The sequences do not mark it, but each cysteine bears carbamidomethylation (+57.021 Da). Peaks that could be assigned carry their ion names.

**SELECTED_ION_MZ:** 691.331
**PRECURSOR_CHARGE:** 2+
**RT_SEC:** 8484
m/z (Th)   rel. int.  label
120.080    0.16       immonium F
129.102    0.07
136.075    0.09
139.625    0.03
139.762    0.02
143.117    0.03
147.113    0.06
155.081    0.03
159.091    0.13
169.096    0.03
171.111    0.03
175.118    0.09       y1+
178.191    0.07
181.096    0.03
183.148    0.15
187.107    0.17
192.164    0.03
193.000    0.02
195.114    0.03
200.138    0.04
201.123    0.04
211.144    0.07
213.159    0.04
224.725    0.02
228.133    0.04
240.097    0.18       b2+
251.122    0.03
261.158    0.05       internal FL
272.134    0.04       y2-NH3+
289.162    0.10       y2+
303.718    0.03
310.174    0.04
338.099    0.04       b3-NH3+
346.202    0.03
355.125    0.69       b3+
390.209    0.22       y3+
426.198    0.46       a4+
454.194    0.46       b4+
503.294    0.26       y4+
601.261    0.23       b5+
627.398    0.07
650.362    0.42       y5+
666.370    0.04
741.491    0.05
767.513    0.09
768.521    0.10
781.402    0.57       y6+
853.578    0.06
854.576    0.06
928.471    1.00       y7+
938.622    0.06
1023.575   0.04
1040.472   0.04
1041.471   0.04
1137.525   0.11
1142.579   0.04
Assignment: (-17.03)-QQDVFMFLTNR, 0.99
Mods: cyclisation to pyroglutamate on the N-terminus
Elemental formula: C62H92N16O18S
Backbone bonds with an ion: 9 of 10
Species: Homo sapiens
Observed mass: 1380.647 Da
Order taken from the database: Q1-Q2

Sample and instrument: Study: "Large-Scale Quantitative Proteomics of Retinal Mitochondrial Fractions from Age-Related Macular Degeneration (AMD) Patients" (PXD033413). Taxon: Homo sapiens. Sample conditions: material: retinal pigment epithelium, organelle-enriched fraction; clinical group: no AMD (Minnesota Grading System stage 1). The proteins were cleaved with trypsin. Measured on Orbitrap Fusion Lumos.